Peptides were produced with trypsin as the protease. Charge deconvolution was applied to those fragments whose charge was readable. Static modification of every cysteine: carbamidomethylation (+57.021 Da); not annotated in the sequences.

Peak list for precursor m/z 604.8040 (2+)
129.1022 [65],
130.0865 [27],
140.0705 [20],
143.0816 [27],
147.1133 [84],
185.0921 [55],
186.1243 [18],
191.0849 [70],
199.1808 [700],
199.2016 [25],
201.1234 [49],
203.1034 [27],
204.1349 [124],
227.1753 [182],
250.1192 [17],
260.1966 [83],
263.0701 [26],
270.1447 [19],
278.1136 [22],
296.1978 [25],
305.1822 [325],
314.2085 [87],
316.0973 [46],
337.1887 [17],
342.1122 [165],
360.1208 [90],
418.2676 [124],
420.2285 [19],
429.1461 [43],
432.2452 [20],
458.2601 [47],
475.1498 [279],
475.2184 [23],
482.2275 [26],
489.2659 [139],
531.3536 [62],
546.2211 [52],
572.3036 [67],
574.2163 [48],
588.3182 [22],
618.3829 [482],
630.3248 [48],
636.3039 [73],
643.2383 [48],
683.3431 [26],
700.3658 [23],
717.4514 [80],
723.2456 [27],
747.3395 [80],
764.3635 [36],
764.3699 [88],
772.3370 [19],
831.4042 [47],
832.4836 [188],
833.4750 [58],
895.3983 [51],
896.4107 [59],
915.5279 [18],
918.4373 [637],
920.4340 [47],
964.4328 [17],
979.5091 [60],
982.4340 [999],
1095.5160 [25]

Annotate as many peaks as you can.
147.1133 (y1 +K) | 260.1966 (y2 +L) | 432.2452 (y4 +GD) | 489.2659 (y5 +G) | 636.3039 (y6 +M(ox)) | 764.3635 (y7 +Q) | 895.3983 (y8 +M) | 982.4340 (y9 +S) | 1095.5160 (y10 +I) | 227.1753 (b2 +LI) | 314.2085 (b3 +S) | 129.1022 (y1-H2O) | 130.0865 (y1-NH3) | 572.3036 (y6-CH4SO) | 700.3658 (y7-CH4SO) | 747.3395 (y7-NH3) | 831.4042 (y8-CH4SO) | 918.4373 (y9-CH4SO) | 964.4328 (y9-H2O) | 296.1978 (b3-H2O) | 199.1808 (a2)

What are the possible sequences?
LISMQM(ox)GGDLK
Chance of being right: 0.99

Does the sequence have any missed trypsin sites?
Missed sites: 0.